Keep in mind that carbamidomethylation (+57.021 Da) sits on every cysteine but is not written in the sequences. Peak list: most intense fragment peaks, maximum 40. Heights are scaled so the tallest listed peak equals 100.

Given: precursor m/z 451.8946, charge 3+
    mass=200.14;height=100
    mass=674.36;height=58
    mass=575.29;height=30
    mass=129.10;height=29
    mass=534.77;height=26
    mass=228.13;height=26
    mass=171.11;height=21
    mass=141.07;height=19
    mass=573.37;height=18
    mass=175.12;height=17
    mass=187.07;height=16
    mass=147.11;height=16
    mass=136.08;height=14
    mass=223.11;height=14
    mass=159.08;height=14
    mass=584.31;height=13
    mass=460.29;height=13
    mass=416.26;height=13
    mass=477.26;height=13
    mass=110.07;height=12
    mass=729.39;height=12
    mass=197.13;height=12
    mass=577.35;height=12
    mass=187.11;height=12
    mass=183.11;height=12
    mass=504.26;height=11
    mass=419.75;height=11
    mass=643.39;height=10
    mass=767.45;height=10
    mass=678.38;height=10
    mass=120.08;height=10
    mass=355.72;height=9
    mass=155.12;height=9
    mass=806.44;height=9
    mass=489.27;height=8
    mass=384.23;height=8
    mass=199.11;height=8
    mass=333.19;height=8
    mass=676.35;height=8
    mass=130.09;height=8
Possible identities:
1. ADVDDAGHLITAR - almost certain, 99%
Theoretical neutral mass: 1352.6684 Da
Share of listed intensity explained: 27%
Bond coverage: 9 of 12
Protein match: DUF5018 domain-containing protein (DWX27_06685, A0AAQ0LQI7)
Protein's organism: Bacteroides intestinalis
Order not fixed by the main ion series: A1-D2, I10-A12
Annotated peaks: Imm-H 110.07; a2 159.08; y1 175.12; b2 187.07; y6^2+ 355.72; y7^2+ 384.23; y8^2+ 419.75; y4 460.29; y9^2+ 477.26; y10^2+ 534.77; y5 573.37; y11^2+ 584.31; y7 767.45

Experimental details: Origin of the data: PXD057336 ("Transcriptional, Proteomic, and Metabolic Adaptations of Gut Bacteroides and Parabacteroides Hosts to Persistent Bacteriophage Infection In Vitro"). Proteins were proteolysed with trypsin. The mass spectrometer used was Orbitrap Exploris 480, with HCD as the fragmentation method.